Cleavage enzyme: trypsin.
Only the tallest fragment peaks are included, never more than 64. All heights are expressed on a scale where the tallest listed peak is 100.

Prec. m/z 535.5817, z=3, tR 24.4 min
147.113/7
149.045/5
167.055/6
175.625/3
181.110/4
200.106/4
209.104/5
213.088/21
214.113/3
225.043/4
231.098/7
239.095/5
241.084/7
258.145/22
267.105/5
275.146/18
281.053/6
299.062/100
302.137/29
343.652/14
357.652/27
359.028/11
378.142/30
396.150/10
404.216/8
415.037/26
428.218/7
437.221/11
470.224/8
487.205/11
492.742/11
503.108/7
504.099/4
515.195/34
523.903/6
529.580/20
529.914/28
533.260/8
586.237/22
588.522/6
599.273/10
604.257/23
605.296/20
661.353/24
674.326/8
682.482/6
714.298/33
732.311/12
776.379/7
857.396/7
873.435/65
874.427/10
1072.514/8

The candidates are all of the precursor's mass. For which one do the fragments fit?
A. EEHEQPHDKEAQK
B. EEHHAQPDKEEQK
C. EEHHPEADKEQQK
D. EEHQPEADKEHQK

B
Matching b and y ions: 4 for A, 13 for B, 5 for C and 5 for D.

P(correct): 99%
Peak annotations:
ion	m/z
y1	147.113
internal-HA-CO	181.110
internal-AQ	200.106
internal-HA	209.104
internal-PD	213.088
a2	231.098
b2-H2O	241.084
y2-NH3	258.145
b4++	267.105
b6-H2O++	357.652
b3-H2O	378.142
b3	396.150
y3	404.216
y7-H2O++	428.218
y7++	437.221
internal-PDKE	470.224
y8-NH3++	492.742
b4-H2O	515.195
precursor-H2O+++	529.580
precursor-NH3+++	529.914
y4	533.260
b5-H2O	586.237
internal-PDKEE	599.273
b5	604.257
y10++	605.296
y5	661.353
b6-H2O	714.298
b6	732.311
y6	776.379
y7	873.435
y9	1072.514